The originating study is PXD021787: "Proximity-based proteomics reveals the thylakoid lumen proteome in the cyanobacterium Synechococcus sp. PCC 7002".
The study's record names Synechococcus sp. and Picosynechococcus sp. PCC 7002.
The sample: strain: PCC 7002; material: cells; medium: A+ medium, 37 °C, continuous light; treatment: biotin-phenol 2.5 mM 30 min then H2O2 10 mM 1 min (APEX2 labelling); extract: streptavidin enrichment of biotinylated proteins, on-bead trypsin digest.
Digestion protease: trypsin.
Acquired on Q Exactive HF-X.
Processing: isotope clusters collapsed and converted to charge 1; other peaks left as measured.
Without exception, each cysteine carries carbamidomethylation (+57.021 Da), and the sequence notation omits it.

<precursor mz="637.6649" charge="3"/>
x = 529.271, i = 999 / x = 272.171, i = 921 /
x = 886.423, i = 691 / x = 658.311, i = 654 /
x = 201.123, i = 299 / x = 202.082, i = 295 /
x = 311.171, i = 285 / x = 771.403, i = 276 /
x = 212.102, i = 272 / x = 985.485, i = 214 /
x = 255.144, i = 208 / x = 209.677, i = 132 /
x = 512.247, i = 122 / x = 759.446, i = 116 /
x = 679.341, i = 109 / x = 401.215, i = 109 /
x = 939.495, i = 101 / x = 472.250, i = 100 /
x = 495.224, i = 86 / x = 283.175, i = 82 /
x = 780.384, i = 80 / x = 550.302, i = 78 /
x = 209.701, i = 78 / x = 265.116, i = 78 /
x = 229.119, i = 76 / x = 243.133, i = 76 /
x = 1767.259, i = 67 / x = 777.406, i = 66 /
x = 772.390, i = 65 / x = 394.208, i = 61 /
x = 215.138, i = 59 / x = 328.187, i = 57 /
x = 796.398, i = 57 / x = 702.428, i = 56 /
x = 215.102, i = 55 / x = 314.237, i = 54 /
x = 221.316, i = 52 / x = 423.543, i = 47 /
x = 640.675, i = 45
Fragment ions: 201.12 (int VT); 202.08 (b2); 212.10 (int NP); 215.10 (int VD); 215.14 (int TL); 229.12 (int DL); 243.13 (int LE); 255.14 (y2-NH3); 272.17 (y2); 311.17 (int PNV); 328.19 (int LVD); 401.22 (y3); 472.25 (y4); 495.22 (b5-NH3); 512.25 (b5); 529.27 (y5); 658.31 (y6); 771.40 (y7); 886.42 (y8); 985.49 (y9)
Peptide matches:
#1 SNPNVTLSLVDLEGAEPR (very high)
Molecular formula: C81H135N23O30; Monoisotopic mass: 1909.9745 Da; Mass error: -0.9 ppm; Share of listed intensity explained: 80%; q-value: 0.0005; Protein: Photosystem II extrinsic protein V (psbV, Q55210); Residues the ladder does not order: S1-N2, P3-V5, T6-L9, P17-R18